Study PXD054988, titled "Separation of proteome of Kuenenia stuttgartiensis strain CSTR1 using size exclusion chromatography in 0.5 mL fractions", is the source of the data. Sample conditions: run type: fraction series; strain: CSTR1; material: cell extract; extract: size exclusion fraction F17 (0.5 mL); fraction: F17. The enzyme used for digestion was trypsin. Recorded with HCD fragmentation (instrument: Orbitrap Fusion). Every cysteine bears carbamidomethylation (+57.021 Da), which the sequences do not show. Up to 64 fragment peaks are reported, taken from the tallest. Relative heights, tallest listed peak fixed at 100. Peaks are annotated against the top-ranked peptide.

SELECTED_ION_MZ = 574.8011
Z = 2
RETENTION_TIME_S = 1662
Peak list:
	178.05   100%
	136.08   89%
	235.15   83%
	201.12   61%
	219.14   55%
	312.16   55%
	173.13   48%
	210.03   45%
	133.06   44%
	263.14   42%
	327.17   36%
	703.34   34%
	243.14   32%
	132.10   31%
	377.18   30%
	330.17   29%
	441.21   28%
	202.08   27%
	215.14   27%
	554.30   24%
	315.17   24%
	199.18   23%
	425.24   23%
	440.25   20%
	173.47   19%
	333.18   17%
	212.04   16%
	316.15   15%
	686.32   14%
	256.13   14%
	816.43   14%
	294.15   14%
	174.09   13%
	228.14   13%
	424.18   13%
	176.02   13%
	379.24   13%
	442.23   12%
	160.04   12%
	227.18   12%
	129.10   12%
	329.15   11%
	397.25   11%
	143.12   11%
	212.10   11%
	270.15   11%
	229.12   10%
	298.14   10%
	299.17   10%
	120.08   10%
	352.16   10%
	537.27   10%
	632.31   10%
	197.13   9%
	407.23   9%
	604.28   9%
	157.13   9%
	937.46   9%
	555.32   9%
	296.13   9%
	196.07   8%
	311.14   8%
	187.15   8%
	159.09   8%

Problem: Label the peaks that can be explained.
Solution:
132.10 → y1
219.14 → y2
333.18 → y3
263.14 → b2
377.18 → b3
632.31 → b6
703.34 → b7
816.43 → b8
201.12 → y2-H2O
315.17 → y3-H2O
316.15 → y3-NH3
686.32 → b7-NH3
235.15 → a2
256.13 → internal PSA
299.17 → internal AIN
327.17 → internal PSAA
440.25 → internal PSAAI
554.30 → internal PSAAIN
136.08 → imm. Y

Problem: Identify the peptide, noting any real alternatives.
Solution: {"YVNPSAAINSL": 0.99}

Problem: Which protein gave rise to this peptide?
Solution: Hydrazine synthase subunit alpha (kuste2861, Q1Q0T2, Kuenenia stuttgartiensis), residues 734 to 744.

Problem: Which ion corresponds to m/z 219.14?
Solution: The signal at m/z 219.14 corresponds to y2, namely the last 2 residues (SL), charge 1+.

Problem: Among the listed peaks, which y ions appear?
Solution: y1, y2 and y3.